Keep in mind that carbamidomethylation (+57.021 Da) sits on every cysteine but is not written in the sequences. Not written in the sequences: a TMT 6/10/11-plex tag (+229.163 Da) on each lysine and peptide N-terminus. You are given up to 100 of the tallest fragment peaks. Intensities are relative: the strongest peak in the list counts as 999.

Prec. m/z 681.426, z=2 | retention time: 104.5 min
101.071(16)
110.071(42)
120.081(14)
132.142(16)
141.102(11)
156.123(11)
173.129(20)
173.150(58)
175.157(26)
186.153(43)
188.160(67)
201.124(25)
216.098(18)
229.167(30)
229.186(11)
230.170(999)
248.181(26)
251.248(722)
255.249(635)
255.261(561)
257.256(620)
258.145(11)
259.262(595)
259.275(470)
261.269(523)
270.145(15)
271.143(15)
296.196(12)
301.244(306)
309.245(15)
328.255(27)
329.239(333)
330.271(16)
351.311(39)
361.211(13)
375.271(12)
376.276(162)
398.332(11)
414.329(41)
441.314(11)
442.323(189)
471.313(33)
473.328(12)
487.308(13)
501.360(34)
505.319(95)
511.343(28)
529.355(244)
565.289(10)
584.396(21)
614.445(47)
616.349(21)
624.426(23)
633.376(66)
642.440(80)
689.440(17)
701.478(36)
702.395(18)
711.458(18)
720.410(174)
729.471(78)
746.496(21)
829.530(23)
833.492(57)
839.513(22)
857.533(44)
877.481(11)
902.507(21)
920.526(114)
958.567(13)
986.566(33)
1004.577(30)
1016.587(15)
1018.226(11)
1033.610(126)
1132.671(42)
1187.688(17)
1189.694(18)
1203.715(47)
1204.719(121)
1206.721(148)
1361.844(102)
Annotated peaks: Imm-Q at 101.071; whole tag at 230.170; a1 at 301.244; b1 at 329.239; y1 at 376.276; a2 at 414.329; b2 at 442.323; y2-H2O at 487.308; a3 at 501.360; y2 at 505.319; b3-H2O at 511.343; b3 at 529.355; a4 at 614.445; y3-NH3 at 616.349; b4-H2O at 624.426; y3 at 633.376; b4 at 642.440; a5 at 701.478; y4-H2O at 702.395; b5-H2O at 711.458; y4 at 720.410; b5 at 729.471; a6 at 829.530; y5 at 833.492; b6-H2O at 839.513; b6 at 857.533; y6 at 920.526; b7 at 986.566; y7-NH3 at 1016.587; y7 at 1033.610; prec at 1361.844
Leading candidate: VLSLSQEK, probability 0.99
Modifications: only the fixed ones
Molecular formula: C55[13C]8H110N12[15N]2O18
Calculated mass: 1360.8332 Da
Intensity explained: 40%
Bonds covered: 7 of 7
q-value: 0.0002
From protein: Aminopeptidase (MGAL_10B019629, A0A8B6D196)
Taxon: Mytilus galloprovincialis
Residues the ladder does not order: none

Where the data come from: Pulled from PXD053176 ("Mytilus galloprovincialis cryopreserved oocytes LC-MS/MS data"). This one is from Mytilus galloprovincialis. Enzyme used for proteolysis: trypsin. Data acquired on LTQ Orbitrap Elite.